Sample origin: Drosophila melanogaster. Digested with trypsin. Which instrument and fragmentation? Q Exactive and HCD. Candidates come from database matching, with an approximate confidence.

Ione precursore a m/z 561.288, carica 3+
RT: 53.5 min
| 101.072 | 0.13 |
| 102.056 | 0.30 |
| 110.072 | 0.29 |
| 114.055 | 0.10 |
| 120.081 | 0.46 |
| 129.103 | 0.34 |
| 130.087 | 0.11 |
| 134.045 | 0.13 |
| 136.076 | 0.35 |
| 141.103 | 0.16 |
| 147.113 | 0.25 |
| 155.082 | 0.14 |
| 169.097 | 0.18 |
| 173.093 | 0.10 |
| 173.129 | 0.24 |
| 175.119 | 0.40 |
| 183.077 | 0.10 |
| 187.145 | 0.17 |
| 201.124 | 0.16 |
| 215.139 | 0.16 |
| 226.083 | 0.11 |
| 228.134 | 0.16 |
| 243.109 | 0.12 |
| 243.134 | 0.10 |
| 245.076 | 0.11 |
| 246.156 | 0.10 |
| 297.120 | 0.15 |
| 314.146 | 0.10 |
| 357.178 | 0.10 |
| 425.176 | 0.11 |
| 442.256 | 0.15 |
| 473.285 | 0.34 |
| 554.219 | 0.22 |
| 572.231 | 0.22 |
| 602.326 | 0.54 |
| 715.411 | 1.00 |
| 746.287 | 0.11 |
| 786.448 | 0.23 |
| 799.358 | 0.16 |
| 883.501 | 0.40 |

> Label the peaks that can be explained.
[(175.119, "y1 +R"), (246.156, "y2 +A"), (473.285, "y4 +NL"), (602.326, "y5 +E"), (715.411, "y6 +L"), (786.448, "y7 +A"), (883.501, "y8 +P"), (442.256, "y8^2+"), (572.231, "b5"), (799.358, "b7 +IN"), (183.077, "b2-H2O"), (297.120, "b3-H2O"), (425.176, "b4-H2O"), (554.219, "b5-H2O"), (102.056, "a1"), (173.093, "a2"), (141.103, "internal PA-CO"), (169.097, "internal PA"), (215.139, "internal EI-CO"), (228.134, "internal IN"), (243.109, "internal NQ"), (243.134, "internal EI"), (314.146, "internal ANQ"), (357.178, "internal EIN"), (101.072, "imm. Q")]

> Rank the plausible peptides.
EANQEINPALENLAR 0.99

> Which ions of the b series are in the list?
b5 and b7.

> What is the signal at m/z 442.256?
m/z 442.256: y8^2+, the last 8 residues (PALENLAR), charge 2+.

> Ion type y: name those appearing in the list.
y1, y2, y4, y5, y6, y7 and y8.